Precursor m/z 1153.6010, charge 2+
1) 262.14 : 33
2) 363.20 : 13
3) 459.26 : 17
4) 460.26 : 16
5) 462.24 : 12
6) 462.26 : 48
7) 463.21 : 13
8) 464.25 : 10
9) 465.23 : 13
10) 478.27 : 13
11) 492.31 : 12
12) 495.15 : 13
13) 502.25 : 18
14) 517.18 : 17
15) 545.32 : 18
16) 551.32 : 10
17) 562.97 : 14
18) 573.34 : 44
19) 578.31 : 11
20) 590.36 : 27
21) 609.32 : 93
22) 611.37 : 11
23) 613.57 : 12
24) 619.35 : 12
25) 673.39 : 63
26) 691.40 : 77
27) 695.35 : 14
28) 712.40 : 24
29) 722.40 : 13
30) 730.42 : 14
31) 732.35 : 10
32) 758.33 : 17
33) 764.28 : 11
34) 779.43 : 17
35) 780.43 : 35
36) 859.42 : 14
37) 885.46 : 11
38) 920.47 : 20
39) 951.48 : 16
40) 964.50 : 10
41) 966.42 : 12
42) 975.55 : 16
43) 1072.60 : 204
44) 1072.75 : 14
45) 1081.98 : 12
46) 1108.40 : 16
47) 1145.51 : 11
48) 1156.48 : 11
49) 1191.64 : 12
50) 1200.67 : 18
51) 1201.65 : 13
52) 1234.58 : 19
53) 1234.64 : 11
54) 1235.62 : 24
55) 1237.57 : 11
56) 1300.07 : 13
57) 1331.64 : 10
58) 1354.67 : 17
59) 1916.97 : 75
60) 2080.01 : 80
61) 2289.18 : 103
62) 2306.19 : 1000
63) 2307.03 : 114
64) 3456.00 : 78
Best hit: ILYSITGSGVDQPPVGLFTVDK (prob. 50%) / ILYSITGNGADQPPVGLFTVDK selected as M+1 (prob. 40%)
Another sequence also explains some of the peaks.
Measured neutral mass: 2305.187 Da
Identified fragments (best match):
262.14	y_2
459.26	b_4-18
462.26	y_4
465.23	internal YSIT
590.36	b_5
609.32	y_5
673.39	b_6-18
691.40	b_6
722.40	y_6
730.42	b_7-18
779.43	y_7
975.55	y_9
1072.60	y_10
1200.67	y_11
1234.64	b_12
1916.97	y_19

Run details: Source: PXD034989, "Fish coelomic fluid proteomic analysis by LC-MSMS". Enzymatic digestion was performed using trypsin. For these measurements the instrument was timsTOF Pro.